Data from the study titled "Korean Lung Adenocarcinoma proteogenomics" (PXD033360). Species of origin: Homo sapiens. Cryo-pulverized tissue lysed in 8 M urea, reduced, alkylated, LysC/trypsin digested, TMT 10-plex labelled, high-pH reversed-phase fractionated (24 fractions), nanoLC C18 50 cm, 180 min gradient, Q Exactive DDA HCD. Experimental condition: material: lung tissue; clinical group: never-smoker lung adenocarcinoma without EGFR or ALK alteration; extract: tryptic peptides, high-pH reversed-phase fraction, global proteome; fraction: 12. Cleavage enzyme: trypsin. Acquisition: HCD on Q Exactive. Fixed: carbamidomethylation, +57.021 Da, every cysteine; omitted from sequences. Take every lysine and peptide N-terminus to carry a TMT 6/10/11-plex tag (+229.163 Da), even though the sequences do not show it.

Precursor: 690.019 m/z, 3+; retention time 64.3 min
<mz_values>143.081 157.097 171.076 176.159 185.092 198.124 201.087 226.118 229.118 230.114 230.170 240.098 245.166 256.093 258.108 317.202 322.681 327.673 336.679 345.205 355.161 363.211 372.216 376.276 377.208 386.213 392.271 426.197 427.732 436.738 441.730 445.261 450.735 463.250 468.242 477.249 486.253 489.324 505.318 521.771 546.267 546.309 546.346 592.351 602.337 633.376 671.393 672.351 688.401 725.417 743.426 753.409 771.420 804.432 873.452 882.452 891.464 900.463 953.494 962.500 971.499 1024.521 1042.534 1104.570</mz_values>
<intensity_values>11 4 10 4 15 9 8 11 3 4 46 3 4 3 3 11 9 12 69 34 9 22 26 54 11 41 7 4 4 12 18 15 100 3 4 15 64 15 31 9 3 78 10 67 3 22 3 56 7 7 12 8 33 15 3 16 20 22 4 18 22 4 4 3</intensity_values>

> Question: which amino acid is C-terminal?
Residue: lysine (K).

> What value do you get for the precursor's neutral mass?
The expression (m/z − 1.00728) × 3 evaluates to 2067.035 Da.

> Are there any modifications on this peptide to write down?
Yes. The peptide carries the following: oxidation on M3.

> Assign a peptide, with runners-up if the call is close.
SQM[Oxidation]SGVEAAASDPSEK
Match confidence: very likely, 90%

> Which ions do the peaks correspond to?
592.351 [y3], 672.351 [b5-CH4SO], 376.276 [y1], 230.170 [tag ion], 345.205 [y4^2+], 771.420 [b6-CH4SO], 505.318 [y2], 971.499 [b8-CH4SO], 900.463 [b7-CH4SO], 891.464 [y6], 962.500 [y7], 804.432 [y5], 445.261 [b2], 317.202 [b1], 1042.534 [b9-CH4SO], 230.114 [int AAS], 671.393 [y4-H2O], 1104.570 [y9], 873.452 [y6-H2O]

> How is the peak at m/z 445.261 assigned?
The annotation at m/z 445.261 is b2, which stands for the first 2 residues (SQ), charge 1+.